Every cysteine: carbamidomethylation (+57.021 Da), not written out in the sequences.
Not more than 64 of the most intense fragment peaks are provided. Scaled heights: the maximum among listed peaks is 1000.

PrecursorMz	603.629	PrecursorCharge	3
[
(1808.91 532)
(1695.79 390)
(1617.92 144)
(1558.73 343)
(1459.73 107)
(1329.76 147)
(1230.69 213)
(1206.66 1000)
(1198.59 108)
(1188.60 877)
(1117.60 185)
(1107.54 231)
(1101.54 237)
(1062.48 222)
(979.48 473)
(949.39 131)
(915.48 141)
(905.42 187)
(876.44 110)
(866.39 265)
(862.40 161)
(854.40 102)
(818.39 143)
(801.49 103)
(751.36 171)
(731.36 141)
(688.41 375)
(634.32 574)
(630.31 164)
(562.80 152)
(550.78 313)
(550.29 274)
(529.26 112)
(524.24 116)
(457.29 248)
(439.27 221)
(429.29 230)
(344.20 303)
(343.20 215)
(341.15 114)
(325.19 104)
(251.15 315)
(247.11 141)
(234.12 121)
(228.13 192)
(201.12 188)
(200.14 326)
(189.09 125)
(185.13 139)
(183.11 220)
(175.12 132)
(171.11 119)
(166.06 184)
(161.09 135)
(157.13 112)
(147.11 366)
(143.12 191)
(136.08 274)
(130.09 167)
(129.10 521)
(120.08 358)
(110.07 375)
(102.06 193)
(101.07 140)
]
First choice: IHCSLHNAEIPENFK, confident
Molecular formula: C79H121N23O24S
Matched intensity: 28%
Bonds covered: 8 of 14
Source protein: rRNA adenine N(6)-methyltransferase (DIMT1, E1C0U9)
Location: 251-265
Protein's organism: Gallus gallus
Fragment matches:
- imm. E, 102.06
- imm. H, 110.07
- imm. F, 120.08
- y1-H2O, 129.10
- y1-NH3, 130.09
- y1, 147.11
- b2, 251.15
- int PEN, 341.15
- y5, 634.32
- b7, 862.40
- y7, 876.44
- b9, 1062.48
- y10, 1198.59
- y13, 1558.73
- y14, 1695.79

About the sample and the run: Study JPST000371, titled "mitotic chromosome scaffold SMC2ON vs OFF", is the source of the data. This one is from Gallus gallus. Mitotic chromosome scaffolds isolated from SILAC-labelled cells with SMC2 on or off, mixed, digested and analysed by LC-MS/MS with HCD on an LTQ Orbitrap Velos. Recorded for this sample: material: mitotic chromosome scaffold; silac mix: SMC2 on versus SMC2 off. Proteolytic enzyme: trypsin. Acquisition instrument: LTQ Orbitrap Velos.